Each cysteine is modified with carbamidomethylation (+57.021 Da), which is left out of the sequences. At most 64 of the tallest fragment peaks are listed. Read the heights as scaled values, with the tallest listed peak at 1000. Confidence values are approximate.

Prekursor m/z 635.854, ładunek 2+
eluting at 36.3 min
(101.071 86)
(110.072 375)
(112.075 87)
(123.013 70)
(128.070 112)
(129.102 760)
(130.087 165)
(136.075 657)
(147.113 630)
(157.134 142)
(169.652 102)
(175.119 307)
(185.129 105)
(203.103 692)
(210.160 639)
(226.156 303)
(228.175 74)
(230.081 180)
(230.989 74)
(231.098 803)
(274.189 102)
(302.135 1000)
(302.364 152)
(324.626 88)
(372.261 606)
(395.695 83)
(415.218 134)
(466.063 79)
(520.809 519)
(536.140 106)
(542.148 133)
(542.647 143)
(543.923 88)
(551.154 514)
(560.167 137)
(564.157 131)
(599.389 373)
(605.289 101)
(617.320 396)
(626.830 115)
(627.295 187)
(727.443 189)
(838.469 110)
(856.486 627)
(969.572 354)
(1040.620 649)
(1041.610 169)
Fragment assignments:
147.113,y1
372.261,y3
599.389,y6
727.443,y7
856.486,y8
969.572,y9
1040.620,y10
520.809,y10^2
231.098,b2
302.135,b3
415.218,b4
129.102,y1-H2O
130.087,y1-NH3
838.469,y8-H2O
203.103,a2
157.134,AL-CO internal
185.129,AL internal
226.156,PK internal
101.071,imm(Q)
Possible peptides: {"TEALEQGGLPKK": 0.99}
Formula: C55H95N15O19
Bond coverage: 7 of 11
Source protein: Cyclin-dependent kinase 7 (CDK7, P50613)
Location: 332-343
Organism: Homo sapiens
Precursor neutral mass: 1269.693 Da
Residues whose order the peaks leave open: T1-E2, G7-L9, P10-K11

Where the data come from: organism=Homo sapiens. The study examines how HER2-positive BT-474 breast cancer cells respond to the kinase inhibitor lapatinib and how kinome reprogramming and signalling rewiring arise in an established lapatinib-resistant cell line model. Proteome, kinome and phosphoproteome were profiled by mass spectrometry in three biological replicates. Recorded for this sample: material: cultured breast cancer cells. Proteolytic enzyme: trypsin. The experiment used HCD for fragmentation.